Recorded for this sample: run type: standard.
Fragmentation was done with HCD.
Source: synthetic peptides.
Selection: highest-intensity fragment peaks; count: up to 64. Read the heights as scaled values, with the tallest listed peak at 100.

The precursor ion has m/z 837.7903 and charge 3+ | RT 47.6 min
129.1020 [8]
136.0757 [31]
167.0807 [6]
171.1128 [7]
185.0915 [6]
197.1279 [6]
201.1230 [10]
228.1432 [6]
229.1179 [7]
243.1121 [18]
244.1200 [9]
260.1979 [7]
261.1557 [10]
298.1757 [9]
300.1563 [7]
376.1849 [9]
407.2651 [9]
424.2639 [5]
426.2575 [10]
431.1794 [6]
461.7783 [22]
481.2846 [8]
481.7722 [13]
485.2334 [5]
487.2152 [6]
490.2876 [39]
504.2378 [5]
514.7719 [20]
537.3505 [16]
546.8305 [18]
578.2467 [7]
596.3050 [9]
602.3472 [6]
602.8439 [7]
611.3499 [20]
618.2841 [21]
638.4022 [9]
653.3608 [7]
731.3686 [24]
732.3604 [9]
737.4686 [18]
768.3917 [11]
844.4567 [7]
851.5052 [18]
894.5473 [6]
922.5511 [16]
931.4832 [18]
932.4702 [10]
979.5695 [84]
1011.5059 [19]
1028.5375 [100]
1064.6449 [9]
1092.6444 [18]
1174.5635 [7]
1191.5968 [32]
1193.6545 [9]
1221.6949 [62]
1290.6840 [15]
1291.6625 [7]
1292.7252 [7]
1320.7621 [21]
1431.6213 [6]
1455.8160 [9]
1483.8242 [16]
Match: ARPVITVNAGLEVYPSILNQDNK
Confidence in the match: very high
Modifications: none | Formula: C111H183N31O35 | Error: -0.1 ppm | Matched intensity: 86% | Cleavages seen: 19 of 22 | Neutral mass: 2510.349 Da | Order not fixed by the main ion series: A1-R2, P3-V4, N22-K23
Matched peaks: y1-H2O (129.1020) | Imm-Y (136.0757) | internal PS-H2O (167.0807) | internal GL (171.1128) | internal PS (185.0915) | internal PV (197.1279) | internal TV (201.1230) | b2 (228.1432) | internal EV (229.1179) | y2 (261.1557) | internal PSI (298.1757) | internal GLE (300.1563) | y3 (376.1849) | b4 (424.2639) | b8++ (426.2575) | b9++ (461.7783) | b10-H2O++ (481.2846) | b10-NH3++ (481.7722) | y4-NH3 (487.2152) | b10++ (490.2876) | y4 (504.2378) | y9++ (514.7719) | b5 (537.3505) | b11++ (546.8305) | y10++ (596.3050) | b12-H2O++ (602.3472) | b12-NH3++ (602.8439) | b12++ (611.3499) | y5 (618.2841) | b6 (638.4022) | internal PSILNQ (653.3608) | y6 (731.3686) | b7 (737.4686) | y7 (844.4567) | b8 (851.5052) | a9 (894.5473) | b9 (922.5511) | y8 (931.4832) | b10 (979.5695) | y9-NH3 (1011.5059) | y9 (1028.5375) | b11 (1092.6444) | y10-NH3 (1174.5635) | y10 (1191.5968) | b12 (1221.6949) | y11 (1290.6840) | b13 (1320.7621) | b14 (1483.8242)